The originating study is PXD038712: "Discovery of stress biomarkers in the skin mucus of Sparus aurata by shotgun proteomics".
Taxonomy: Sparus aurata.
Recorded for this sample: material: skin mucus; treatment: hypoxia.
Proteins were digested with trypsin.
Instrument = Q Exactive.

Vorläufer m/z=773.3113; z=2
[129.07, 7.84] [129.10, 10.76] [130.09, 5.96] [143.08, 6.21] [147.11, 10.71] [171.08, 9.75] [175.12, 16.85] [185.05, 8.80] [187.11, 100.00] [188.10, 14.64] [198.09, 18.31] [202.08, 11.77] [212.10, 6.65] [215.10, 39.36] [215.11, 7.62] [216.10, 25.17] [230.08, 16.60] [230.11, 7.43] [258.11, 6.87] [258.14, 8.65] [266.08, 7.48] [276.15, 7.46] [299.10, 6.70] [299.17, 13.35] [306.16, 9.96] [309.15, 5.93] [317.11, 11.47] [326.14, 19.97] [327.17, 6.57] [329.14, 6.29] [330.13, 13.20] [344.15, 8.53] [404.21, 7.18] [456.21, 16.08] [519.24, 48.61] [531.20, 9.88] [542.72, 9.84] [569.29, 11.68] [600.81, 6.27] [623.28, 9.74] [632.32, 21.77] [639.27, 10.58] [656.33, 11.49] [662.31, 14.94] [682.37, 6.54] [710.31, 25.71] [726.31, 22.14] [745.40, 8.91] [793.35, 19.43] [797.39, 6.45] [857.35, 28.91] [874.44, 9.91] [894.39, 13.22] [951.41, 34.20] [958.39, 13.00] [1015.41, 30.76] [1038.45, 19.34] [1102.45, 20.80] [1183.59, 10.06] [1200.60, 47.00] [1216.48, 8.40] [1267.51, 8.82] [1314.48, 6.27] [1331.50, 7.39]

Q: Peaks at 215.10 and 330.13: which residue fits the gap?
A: The gap is 115.03, which matches aspartate (D), residue mass 115.03.

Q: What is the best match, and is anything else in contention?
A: DVDNSGTM(+15.99)SSTEMR
Confidence in the match: good, 90%
Alternative assignments: DVDNSGTMSSTEM(+15.99)R [speculative, 10%]
Same sequence; the site is what is uncertain.

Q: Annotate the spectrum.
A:
mz,ion
175.12,y1
187.11,a2
215.10,b2
299.10,int. DNS-H2O
306.16,y2
317.11,int. DNS
329.14,int. VDN
330.13,b3
531.20,b5
542.72,y10-H2O^2
623.28,y5
710.31,y6
793.35,y7-CH4SO
857.35,y7
894.39,y8-CH4SO
951.41,y9-CH4SO
958.39,y8
1015.41,y9
1038.45,y10-CH4SO
1102.45,y10
1216.48,y11
1314.48,y12-NH3
Likely interfering peptide: NTQPTQEIIDQEK, 2+, precursor 772.38. Ions: y1 147.11, b2 216.10, y2 276.15, b3 344.15, y3 404.21, y4 519.24, y5 632.32, y6 745.40, y7 874.44, y10 1200.60